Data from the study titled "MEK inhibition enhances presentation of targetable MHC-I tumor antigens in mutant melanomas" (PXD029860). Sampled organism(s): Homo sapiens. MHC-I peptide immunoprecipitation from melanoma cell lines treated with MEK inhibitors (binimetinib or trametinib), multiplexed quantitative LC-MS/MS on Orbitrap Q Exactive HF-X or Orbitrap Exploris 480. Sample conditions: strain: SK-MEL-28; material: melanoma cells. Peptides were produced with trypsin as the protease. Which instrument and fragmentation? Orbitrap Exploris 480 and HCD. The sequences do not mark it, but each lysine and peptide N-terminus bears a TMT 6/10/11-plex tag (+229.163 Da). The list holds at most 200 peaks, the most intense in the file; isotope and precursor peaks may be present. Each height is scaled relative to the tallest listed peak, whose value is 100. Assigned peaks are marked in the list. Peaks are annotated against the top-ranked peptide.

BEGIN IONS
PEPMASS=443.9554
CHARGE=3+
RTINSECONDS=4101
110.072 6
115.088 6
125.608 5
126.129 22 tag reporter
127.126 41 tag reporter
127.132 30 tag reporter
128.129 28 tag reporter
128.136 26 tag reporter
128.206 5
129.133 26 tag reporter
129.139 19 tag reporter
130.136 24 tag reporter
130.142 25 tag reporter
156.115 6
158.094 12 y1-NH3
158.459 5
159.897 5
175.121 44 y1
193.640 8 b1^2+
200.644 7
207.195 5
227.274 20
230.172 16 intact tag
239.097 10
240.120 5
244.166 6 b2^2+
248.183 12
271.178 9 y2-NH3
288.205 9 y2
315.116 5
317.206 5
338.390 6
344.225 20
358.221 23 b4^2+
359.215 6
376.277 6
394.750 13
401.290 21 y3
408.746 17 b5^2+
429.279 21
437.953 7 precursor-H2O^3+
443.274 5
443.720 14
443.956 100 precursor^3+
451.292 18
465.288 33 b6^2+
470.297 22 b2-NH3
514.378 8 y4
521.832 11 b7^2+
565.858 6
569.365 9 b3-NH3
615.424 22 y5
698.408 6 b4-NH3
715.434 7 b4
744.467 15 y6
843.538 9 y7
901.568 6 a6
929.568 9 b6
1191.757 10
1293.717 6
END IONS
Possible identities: {"RTVETLLLR": "high"}
Modifications: only the fixed ones
Formula: C56[13C]4H109N16[15N]O16
Calculated mass: 1328.8343 Da
Mass error: +7.6 ppm
Explained intensity: 74%
Bonds covered: 8 of 8
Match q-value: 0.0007
Protein: Complex I assembly factor ACAD9, mitochondrial (ACAD9, Q9H845)
Neutral mass: 1328.844 Da
Termini: one end was not made by the enzyme
Residues the ladder does not order: none